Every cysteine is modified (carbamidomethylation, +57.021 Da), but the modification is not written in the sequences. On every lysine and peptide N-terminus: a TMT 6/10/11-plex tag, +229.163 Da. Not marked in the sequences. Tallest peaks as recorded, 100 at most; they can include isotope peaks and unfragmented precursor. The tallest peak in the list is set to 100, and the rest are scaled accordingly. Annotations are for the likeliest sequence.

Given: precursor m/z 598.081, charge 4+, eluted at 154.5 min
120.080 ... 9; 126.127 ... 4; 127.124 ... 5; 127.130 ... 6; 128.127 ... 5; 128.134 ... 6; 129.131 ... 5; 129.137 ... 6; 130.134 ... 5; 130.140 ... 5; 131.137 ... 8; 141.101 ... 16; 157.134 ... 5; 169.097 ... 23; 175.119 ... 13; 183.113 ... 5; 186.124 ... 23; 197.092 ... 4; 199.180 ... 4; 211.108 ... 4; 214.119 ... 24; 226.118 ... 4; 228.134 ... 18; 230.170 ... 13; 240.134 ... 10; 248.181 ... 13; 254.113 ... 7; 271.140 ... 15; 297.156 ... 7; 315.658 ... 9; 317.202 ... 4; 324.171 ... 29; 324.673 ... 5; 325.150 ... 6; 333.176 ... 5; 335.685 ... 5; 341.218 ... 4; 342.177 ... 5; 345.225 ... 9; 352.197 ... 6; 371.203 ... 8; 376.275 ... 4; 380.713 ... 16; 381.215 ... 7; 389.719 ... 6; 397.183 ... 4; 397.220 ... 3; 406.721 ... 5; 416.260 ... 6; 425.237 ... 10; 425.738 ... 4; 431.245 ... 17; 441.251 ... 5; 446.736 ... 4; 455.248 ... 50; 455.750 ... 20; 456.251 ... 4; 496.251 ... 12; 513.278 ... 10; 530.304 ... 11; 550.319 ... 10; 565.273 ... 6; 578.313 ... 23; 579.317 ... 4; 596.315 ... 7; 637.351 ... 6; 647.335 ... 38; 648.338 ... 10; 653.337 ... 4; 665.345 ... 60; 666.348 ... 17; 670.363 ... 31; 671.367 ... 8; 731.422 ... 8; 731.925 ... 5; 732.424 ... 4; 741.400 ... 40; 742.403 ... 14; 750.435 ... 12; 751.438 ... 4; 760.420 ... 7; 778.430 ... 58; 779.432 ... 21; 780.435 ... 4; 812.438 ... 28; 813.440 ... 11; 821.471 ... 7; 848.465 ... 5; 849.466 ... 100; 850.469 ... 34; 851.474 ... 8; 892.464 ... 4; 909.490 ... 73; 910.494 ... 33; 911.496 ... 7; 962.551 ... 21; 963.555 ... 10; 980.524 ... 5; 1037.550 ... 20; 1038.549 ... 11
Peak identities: 120.08 imm F, 126.13 tag reporter, 127.12 tag reporter, 127.13 tag reporter, 128.13 tag reporter, 128.13 tag reporter, 129.13 tag reporter, 129.14 tag reporter, 130.13 tag reporter, 130.14 tag reporter, 131.14 tag reporter, 175.12 y1, 226.12 int GAP, 228.13 int VGA, 230.17 tag ion, 240.13 int APA, 271.14 int NVG, 297.16 int GAPA, 317.20 b1, 341.22 int ILN, 342.18 int NVGA, 345.23 y3, 416.26 y4, 431.25 b2, 513.28 y5-NH3, 530.30 y5, 550.32 a3, 578.31 b3, 579.32 b3 13C, 637.35 a4, 647.34 b4-H2O, 648.34 b4-H2O 13C, 665.35 b4, 666.35 b4 13C, 670.36 y7-CH4SO, 671.37 y7-CH4SO 13C, 741.40 y8-CH4SO, 742.40 y8-CH4SO 13C, 750.44 a5, 751.44 a5 13C, 760.42 b5-H2O, 778.43 b5, 779.43 b5 13C, 780.44 b5 13C2, 812.44 y9-CH4SO, 813.44 y9-CH4SO 13C, 821.47 a6, 849.47 b6, 850.47 b6 13C, 851.47 b6 13C2, 909.49 y10-CH4SO, 910.49 y10-CH4SO 13C, 911.50 y10-CH4SO 13C2, 962.55 b7, 963.56 b7 13C, 980.52 y11-CH4SO, 1037.55 y12-CH4SO, 1038.55 y12-CH4SO 13C
Likeliest peptide: SNFSLAILNVGAPAAGM[Oxidation]NAAVR
Assignment confidence: 90%
Elemental formula: C101[13C]4H174N29[15N]O31S
Calculated mass: 2388.2787 Da
From protein: ATP-dependent 6-phosphofructokinase, liver type (PFKL, P17858)
Position in protein: 398-419
Organism: Homo sapiens
Neutral mass: 2388.295 Da
Order not fixed by the main ion series: L8-M17, A20-V21

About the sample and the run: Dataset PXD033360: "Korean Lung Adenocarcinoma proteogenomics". Sample organism: Homo sapiens. The sample: material: lung tissue; clinical group: never-smoker lung adenocarcinoma without EGFR or ALK alteration; extract: tryptic peptides, high-pH reversed-phase fraction, global proteome; fraction: 23. Digestion enzyme: trypsin. Mass spectrometer Q Exactive, fragmentation HCD.